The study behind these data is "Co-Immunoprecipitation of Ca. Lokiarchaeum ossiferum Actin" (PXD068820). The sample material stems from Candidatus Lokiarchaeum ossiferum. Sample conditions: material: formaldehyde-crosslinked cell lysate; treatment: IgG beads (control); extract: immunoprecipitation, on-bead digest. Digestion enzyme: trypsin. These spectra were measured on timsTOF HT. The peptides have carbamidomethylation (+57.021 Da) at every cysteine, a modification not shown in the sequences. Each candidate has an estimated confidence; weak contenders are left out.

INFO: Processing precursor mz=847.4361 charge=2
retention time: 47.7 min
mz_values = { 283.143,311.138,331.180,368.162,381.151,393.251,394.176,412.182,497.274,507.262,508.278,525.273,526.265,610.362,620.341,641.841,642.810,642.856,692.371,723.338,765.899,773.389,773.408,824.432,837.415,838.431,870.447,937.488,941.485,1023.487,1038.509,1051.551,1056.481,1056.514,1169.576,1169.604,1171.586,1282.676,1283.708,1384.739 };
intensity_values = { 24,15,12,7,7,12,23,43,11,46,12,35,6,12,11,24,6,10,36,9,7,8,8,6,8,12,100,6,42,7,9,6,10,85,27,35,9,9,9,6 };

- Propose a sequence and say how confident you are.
  YFTIIDAPGHADFVK (99%)

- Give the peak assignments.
  a2: 283.143
b2: 311.138
internal GHAD: 381.151
y3: 393.251
b3-H2O: 394.176
b3: 412.182
a4: 497.274
b4-H2O: 507.262
y4: 508.278
b4: 525.273
b5-H2O: 620.341
y12²⁺: 641.841
y13²⁺: 692.371
y14²⁺: 765.899
y7: 773.389
b7: 824.432
precursor-H2O²⁺: 838.431
y8: 870.447
y9: 941.485
y10-H2O: 1038.509
y10: 1056.514
y11: 1169.604
y12: 1282.676